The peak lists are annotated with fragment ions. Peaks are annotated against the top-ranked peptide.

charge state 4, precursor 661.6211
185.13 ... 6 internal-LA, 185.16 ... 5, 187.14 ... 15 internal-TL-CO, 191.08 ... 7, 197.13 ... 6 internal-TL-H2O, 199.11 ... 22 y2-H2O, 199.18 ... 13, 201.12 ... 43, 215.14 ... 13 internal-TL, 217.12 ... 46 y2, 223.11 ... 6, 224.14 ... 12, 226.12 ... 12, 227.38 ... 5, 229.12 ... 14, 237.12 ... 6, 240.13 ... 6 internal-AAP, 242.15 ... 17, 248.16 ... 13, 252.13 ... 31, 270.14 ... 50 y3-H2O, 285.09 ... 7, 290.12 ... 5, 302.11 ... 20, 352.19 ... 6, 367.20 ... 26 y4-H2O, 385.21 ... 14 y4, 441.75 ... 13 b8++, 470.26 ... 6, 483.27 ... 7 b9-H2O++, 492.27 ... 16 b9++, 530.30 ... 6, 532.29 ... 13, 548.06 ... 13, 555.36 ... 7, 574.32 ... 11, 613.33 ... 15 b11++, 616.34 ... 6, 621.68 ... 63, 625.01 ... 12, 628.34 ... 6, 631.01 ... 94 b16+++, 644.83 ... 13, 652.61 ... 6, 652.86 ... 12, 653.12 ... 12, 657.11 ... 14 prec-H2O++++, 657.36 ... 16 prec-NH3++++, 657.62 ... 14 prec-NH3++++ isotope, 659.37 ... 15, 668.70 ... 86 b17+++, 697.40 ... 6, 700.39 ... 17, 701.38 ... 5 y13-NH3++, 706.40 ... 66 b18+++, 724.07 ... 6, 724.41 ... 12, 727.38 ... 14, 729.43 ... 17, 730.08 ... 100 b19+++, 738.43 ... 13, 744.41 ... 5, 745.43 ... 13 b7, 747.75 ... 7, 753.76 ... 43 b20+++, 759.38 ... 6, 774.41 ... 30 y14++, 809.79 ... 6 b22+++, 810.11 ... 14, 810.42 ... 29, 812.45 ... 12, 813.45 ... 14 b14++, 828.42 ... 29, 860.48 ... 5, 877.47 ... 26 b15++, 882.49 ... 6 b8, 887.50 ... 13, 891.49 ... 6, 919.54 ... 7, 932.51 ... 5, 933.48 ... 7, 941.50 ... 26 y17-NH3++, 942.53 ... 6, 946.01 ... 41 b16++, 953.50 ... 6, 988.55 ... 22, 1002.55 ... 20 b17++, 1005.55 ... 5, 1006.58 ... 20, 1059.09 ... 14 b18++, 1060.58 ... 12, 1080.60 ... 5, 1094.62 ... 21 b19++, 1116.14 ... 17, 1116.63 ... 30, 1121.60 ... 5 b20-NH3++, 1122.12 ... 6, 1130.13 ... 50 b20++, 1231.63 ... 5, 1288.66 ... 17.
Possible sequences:
* VRLFAASHTLEMLRQHLLAAPATP (confidence 99%)
PTMs: none | Calculated mass: 2642.4479 Da | Precursor error: +2.8 ppm | Intensity explained: 55% | Backbone bonds with an ion: 13 of 23 | Protein's organism: Myxococcus xanthus | Precursor neutral mass: 2642.455 Da | Residues the ladder does not order: V1-S7, M12-R14, P21-A22, T23-P24

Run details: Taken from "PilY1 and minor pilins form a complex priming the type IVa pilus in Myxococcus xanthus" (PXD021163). Origin (species): Myxococcus xanthus DK 1622. Peptides were produced with trypsin as the protease. What were the spectra measured on? Q Exactive.